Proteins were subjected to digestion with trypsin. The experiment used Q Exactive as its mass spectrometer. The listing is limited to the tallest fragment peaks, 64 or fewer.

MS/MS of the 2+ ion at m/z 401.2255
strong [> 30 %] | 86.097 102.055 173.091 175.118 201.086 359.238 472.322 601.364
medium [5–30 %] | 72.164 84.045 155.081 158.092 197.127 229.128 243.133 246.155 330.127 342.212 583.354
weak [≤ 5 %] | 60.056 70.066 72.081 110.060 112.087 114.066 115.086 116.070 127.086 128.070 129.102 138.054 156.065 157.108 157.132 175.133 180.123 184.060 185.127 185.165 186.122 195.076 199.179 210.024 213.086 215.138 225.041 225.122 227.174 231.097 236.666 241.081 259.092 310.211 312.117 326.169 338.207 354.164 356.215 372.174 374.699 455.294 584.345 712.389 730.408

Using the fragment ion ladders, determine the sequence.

The precursor, m/z 401.2255 with charge state 2+, has neutral mass 800.436 Da.

y ions: C-terminus first, starting mass water plus a proton (19.018):
y1 175.118: +156.100 = R
y2 246.155: +71.037 = A
y3 359.238: +113.083 = L/I
y4 472.322: +113.084 = L/I
y5 601.364: +129.042 = E
y6 730.408: +129.044 = E
Gap between the last y ion and the whole peptide (MH+): 71.04 = A

b series, N-terminal end first, starting from the mass of a proton (1.007):
b2 201.086: +200.079 = a gap, perhaps A + E, or C + P
b3 330.127: +129.041 = E

The matching sequence is AEELLAR, which has a calculated mass of 800.439 Da. Note that the steps do not separate L from I.

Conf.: 99%
Matched peaks:
m/z 84.05: imm(E-H2O)
m/z 86.10: imm(L/I)
m/z 102.06: imm(E)
m/z 112.09: imm(R-NH3)
m/z 157.11: y1-H2O
m/z 157.13: internal LA-CO
m/z 158.09: y1-NH3
m/z 173.09: a2
m/z 175.12: y1
m/z 185.13: internal LA
m/z 199.18: internal LL-CO
m/z 201.09: b2
m/z 215.14: internal EL-CO
m/z 225.12: internal EL-H2O
m/z 227.17: internal LL
m/z 229.13: y2-NH3
m/z 231.10: internal EE-CO
m/z 236.67: y4^2+
m/z 241.08: internal EE-H2O
m/z 243.13: internal EL
m/z 246.16: y2
m/z 259.09: internal EE
m/z 312.12: b3-H2O
m/z 330.13: b3
m/z 338.21: internal ELL-H2O
m/z 342.21: y3-NH3
m/z 354.16: internal EEL-H2O
m/z 356.22: internal ELL
m/z 359.24: y3
m/z 372.17: internal EEL
m/z 455.29: y4-NH3
m/z 472.32: y4
m/z 583.35: y5-H2O
m/z 601.36: y5
m/z 712.39: y6-H2O
m/z 730.41: y6